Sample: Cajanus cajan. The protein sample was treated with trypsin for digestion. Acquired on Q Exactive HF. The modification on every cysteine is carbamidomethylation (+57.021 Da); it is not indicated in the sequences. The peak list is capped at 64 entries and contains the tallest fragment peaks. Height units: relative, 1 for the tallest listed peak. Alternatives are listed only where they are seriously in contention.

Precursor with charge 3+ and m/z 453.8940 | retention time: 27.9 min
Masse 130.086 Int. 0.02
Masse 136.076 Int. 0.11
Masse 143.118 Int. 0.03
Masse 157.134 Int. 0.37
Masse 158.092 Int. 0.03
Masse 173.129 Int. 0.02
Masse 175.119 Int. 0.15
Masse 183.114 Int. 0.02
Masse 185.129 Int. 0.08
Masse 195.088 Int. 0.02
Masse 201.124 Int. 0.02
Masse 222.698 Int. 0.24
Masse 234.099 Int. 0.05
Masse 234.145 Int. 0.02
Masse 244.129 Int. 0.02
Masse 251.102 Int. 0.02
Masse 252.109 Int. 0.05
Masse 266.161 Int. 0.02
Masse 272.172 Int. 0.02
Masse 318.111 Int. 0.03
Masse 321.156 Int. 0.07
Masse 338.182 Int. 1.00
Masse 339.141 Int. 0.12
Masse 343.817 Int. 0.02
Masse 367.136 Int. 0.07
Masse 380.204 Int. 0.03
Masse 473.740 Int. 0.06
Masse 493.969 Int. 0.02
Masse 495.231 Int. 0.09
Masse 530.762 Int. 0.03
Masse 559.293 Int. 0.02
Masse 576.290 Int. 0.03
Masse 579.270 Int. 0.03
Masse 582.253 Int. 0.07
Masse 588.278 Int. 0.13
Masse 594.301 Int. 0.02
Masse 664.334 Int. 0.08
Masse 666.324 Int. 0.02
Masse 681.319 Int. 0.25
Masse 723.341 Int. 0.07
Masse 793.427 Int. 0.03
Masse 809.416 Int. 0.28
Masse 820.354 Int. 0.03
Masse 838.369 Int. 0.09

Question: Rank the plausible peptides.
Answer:
* ALDGGHKVEDYR (confidence 0.99)

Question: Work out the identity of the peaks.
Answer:
y1+	175.12
y2+	338.18
y4+	582.25
y5+	681.32
y6+	809.42
y7++	473.74
y9++	530.76
y10++	588.28
b2+	185.13
y1-NH3+	158.09
y2-NH3+	321.16
y10-H2O++	579.27
a2+	157.13
internal-GH	195.09
internal-GGH	252.11
internal-HK	266.16
internal-DGGH	367.14
internal-GGHK	380.20
immonium Y	136.08

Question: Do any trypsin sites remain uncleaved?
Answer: 1, after K7.

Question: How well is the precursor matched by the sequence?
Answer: The theoretical value, m/z 453.8932, yields a relative error of +1.7 ppm.